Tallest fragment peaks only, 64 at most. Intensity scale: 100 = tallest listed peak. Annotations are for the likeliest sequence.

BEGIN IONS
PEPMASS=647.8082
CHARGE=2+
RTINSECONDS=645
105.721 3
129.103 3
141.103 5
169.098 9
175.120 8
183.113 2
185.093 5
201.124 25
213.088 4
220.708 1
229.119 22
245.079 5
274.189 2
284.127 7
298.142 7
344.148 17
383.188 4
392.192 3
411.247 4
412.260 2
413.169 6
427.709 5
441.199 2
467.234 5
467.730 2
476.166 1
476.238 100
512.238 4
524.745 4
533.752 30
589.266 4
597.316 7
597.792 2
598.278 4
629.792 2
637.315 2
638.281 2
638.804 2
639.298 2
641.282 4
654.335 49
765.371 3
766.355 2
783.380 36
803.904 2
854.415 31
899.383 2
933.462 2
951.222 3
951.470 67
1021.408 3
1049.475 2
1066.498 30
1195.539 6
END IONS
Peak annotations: {"y1 +R": 175.120, "y2 +V": 274.189, "y3 +H": 411.247, "y5 +GE": 597.316, "y6 +G": 654.335, "y7 +E": 783.380, "y7++": 392.192, "y8 +A": 854.415, "y8++": 427.709, "y9 +P": 951.470, "y9++": 476.238, "y10 +D": 1066.498, "y10++": 533.752, "y11 +E": 1195.539, "y11++": 598.278, "b2 +VE": 229.119, "b3 +D": 344.148, "b4 +P": 441.199, "b5 +A": 512.238, "b6 +E": 641.282, "y6-NH3": 637.315, "y7-H2O": 765.371, "y7-NH3": 766.355, "y7-H2O++": 383.188, "y9-H2O": 933.462, "y9-H2O++": 467.234, "y9-NH3++": 467.730, "y10-NH3": 1049.475, "y10-H2O++": 524.745, "y11-H2O++": 589.266, "a2": 201.124, "p-H2O++": 638.804, "p-NH3++": 639.298, "int. PA-CO": 141.103, "int. PA": 169.098, "int. DP-CO": 185.093, "int. DP": 213.088, "int. ED": 245.079, "int. DPA": 284.127, "int. PAE": 298.142, "int. EDPA": 413.169}
What it could be:
  VEDPAEGGEHVR: secure
PTMs: none; Elemental formula: C53H83N17O21; Calculated monoisotopic mass: 1293.5949 Da; Share of listed intensity explained: 95%; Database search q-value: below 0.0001; Order not fixed by the main ion series: G8-E9

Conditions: The peptides result from digestion with trypsin. Spectra were recorded on Orbitrap Exploris 480 using HCD fragmentation.